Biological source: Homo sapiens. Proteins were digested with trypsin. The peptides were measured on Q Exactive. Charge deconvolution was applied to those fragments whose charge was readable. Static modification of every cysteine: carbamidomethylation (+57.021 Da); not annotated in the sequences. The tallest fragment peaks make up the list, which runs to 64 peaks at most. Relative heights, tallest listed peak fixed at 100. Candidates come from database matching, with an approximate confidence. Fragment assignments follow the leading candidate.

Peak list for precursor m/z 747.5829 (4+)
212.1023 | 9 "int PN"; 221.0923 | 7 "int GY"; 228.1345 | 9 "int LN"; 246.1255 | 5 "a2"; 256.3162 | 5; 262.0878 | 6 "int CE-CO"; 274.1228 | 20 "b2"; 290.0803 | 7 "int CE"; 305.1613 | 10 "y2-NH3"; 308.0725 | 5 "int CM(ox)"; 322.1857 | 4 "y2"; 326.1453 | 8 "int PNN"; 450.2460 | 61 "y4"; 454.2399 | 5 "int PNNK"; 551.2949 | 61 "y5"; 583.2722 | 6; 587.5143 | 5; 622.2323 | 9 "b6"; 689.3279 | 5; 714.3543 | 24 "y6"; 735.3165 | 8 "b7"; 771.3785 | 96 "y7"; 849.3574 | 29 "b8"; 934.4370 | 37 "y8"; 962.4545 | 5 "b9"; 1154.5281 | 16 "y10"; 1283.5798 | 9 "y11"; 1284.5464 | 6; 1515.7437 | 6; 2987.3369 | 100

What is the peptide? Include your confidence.
LCM(ox)GSGLNLCEPNNKEGYYGYTGAFR
Estimated probability: 99%

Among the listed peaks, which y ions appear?
y2, y4, y5, y6, y7, y8, y10 and y11.

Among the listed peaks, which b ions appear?
b2, b6, b7, b8 and b9.